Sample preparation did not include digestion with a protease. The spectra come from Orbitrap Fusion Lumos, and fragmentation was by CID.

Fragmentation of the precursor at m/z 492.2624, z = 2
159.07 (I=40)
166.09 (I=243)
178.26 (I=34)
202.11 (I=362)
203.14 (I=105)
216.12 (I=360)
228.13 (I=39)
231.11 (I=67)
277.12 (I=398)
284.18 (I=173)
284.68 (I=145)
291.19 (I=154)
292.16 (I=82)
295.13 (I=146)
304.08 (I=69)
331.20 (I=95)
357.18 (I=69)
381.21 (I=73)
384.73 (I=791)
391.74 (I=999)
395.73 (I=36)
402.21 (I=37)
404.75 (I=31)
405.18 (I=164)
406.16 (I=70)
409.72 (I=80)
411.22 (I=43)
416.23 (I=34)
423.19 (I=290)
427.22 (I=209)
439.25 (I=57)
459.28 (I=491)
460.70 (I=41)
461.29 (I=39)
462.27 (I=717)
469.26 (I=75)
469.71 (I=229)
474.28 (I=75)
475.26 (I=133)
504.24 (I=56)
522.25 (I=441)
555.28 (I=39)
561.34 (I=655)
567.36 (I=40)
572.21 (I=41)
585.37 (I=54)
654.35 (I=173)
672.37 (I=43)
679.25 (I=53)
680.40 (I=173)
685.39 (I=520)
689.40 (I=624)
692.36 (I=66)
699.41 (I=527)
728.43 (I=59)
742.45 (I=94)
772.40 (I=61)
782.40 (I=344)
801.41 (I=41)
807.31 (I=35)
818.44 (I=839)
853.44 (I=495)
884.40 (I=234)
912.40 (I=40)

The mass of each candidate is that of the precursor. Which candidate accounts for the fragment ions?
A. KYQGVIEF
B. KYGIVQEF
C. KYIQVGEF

Candidate B.

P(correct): 0.99
What each peak is: 166.09 (y1), 277.12 (y2-H2O), 292.16 (b2), 295.13 (y2), 357.18 (internal VQE), 405.18 (y3-H2O), 406.16 (y3-NH3), 409.72 (b7++), 423.19 (y3), 462.27 (b4), 504.24 (y4-H2O), 522.25 (y4), 561.34 (b5), 672.37 (b6-NH3), 689.40 (b6), 692.36 (y6), 801.41 (b7-NH3), 818.44 (b7)